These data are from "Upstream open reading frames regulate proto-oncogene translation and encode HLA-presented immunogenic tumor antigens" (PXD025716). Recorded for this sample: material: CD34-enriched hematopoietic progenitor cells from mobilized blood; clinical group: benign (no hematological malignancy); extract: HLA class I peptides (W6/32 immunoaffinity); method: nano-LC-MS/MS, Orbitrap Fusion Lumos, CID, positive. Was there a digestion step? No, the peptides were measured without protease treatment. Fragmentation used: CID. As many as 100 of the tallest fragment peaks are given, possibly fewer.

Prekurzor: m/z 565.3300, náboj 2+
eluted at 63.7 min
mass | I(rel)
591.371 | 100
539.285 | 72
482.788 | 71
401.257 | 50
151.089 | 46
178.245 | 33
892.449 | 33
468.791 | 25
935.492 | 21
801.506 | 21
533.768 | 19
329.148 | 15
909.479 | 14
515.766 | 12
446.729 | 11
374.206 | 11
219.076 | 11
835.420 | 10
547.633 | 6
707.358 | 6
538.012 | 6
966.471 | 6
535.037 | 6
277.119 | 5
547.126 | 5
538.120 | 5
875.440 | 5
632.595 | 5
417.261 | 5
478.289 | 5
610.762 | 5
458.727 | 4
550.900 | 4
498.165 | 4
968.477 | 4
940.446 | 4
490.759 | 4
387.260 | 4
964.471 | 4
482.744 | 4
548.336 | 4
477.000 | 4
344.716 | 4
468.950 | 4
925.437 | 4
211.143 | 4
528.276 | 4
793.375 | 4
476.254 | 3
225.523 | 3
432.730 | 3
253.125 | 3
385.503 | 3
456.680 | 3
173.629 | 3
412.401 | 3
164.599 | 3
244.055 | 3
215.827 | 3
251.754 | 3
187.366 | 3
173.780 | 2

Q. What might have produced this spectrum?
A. RIAHIPLYF
Estimated confidence: 0.99
Other candidates: none in contention

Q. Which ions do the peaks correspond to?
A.
211.143  internal-IP
329.148  y2
344.716  b6²⁺
374.206  internal-PLY
401.257  b7²⁺
478.289  b4
482.788  b8²⁺
539.285  y4
591.371  b5
801.506  b7